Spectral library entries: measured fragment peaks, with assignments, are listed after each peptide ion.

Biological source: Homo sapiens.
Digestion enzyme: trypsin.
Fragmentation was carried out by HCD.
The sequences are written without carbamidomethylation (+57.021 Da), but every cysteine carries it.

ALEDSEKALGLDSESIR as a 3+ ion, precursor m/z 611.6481
'129.102': 100
'157.134': 91 [a2]
'120.081': 66
'876.440': 45 [y8]
'688.823': 39
'591.310': 38 [y5]
'175.119': 37 [y1]
'136.076': 36
'355.070': 35
'169.097': 34
'706.336': 33 [y6]
'1060.561': 31 [y10]
'989.528': 28 [y9]
'185.129': 26 [b2]
'141.102': 25
'173.128': 25
'110.072': 25
'240.134': 21
'357.068': 20
'759.859': 19
'692.924': 19
'808.391': 18
'102.055': 18 [imm E]
'147.113': 18
'466.277': 18
'191.118': 17
'143.118': 16
'724.339': 16
'201.124': 15
'187.144': 15
'375.234': 15 [y3]
'130.087': 14
'285.010': 14
'760.371': 12
'215.139': 11
'819.414': 11 [y7]
'841.016': 11
'710.398': 11
'217.081': 10
'299.061': 10
Probability: 99%

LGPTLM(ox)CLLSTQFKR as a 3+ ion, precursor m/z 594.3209
'201.123': 100
'766.418': 67 [y6]
'879.501': 43 [y7]
'175.119': 34 [y1]
'229.118': 29
'859.374': 27
'958.444': 24
'356.070': 21
'679.388': 21 [y5]
'129.102': 18
'285.009': 18
'136.075': 18
'1152.621': 18 [y9]
'355.068': 17
'730.315': 17
'120.081': 16 [imm F]
'171.113': 14 [b2]
'110.071': 13
'421.158': 13 [internal LM(ox)C]
'578.338': 13 [y4]
'450.280': 12 [y3]
'992.585': 12 [y8]
'731.330': 12
'357.068': 11
'127.087': 10
'249.159': 10
'619.255': 9 [internal PTLM(ox)C]
'256.129': 9 [internal GPT]
'181.097': 9
'133.043': 9 [imm C(cam)]
'199.107': 8
'238.118': 8 [internal GPT-H2O]
'749.393': 8 [y6-NH3]
'187.144': 8
'308.072': 8
'246.126': 8
'143.118': 8 [a2]
'180.102': 8
'861.365': 7
'1235.649': 7 [y10-CH4SO]
Probability: 99%

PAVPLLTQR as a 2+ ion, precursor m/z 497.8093
'727.455': 100 [y6]
'169.099': 68 [b2]
'141.104': 19 [a2]
'268.169': 17 [b3]
'826.524': 11 [y7]
'517.315': 7 [y4]
'897.563': 7 [y8]
'175.121': 5 [y1]
'630.402': 5 [y5]
'401.292': 5
'364.231': 4 [y6 2+]
'183.151': 4 [internal PL-CO]
'211.147': 4 [internal PL]
'710.429': 3 [y6-NH3]
'120.083': 3
'404.230': 3 [y3]
'129.104': 2
'185.167': 2
'240.173': 2 [a3]
'110.073': 2
'477.249': 2
'200.142': 2
'294.185': 2
'130.088': 1
'288.207': 1
'147.115': 1
'798.411': 1
'615.424': 1
'709.442': 1 [y6-H2O]
'683.430': 1
'324.230': 1 [internal PLL]
'413.766': 1 [y7 2+]
'187.146': 1
Probability: 99%

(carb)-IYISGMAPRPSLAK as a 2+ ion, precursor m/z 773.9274
'1114.603': 100 [y11]
'136.076': 76 [imm Y]
'320.160': 73 [b2]
'129.102': 45 [a1]
'1027.571': 40 [y10]
'1227.687': 28 [y12]
'157.097': 28 [b1]
'768.472': 26 [y7]
'249.160': 26 [internal YI-CO]
'839.509': 22 [y8]
'433.244': 15 [b3]
'277.154': 14 [internal YI]
'986.507': 13
'1390.750': 12 [y13]
'970.549': 10 [y9]
'147.113': 9 [y1]
'557.805': 8 [y11 2+]
'559.287': 7 [b5-H2O]
'364.186': 7 [internal YIS]
'515.319': 6 [y5]
'614.348': 6 [y12 2+]
'1010.556': 6
'130.086': 6 [y1-NH3]
'1097.581': 6 [y11-NH3]
'640.414': 6
'218.150': 6 [y2]
'175.119': 5
'143.118': 5
'899.475': 5
'201.123': 5 [y2-NH3]
'371.156': 4
'968.497': 4
'751.443': 4 [y7-NH3]
'1099.594': 4
'612.418': 4
'695.878': 4 [y13 2+]
'120.081': 4
'1096.590': 3 [y11-H2O]
'1372.739': 3 [y13-H2O]
'600.292': 3 [b11-NH3 2+]
Probability: 99%